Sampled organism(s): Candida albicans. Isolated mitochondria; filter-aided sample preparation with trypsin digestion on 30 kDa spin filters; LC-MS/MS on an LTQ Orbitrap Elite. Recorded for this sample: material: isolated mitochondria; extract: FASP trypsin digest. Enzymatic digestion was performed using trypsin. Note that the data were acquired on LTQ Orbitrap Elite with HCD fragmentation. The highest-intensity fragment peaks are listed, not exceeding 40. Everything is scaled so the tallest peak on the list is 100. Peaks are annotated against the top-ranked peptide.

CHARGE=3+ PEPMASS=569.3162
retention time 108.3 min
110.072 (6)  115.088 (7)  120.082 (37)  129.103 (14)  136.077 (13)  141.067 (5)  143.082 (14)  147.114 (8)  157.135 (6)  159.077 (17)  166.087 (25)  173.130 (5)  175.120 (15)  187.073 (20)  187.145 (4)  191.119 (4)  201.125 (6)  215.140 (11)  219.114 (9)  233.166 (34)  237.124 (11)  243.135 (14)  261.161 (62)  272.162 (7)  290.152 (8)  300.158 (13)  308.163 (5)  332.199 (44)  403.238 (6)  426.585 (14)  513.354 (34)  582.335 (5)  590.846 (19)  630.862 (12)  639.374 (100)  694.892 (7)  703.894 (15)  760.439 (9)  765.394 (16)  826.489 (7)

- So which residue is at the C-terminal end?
  R, that is, arginine.

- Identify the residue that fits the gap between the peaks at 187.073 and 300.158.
  The gap amounts to 113.085; the matching residue is leucine or isoleucine (L/I) at residue mass 113.084.

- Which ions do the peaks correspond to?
  - 175.120: y1
- 513.354: y4
- 826.489: y7
- 590.846: y10^2
- 639.374: y11^2
- 703.894: y12^2
- 760.439: y13^2
- 187.073: b2
- 300.158: b3
- 582.335: y10-NH3^2
- 630.862: y11-NH3^2
- 694.892: y12-H2O^2
- 159.077: a2
- 272.162: a3
- 215.140: internal IE-CO
- 243.135: internal IE

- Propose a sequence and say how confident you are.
  DAIEPPTRPTDKPLR
ID confidence: 99%
Competing matches: nothing close

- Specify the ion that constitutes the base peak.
  That peak, m/z 639.374, is y11^2: the last 11 residues (PPTRPTDKPLR), charge 2+.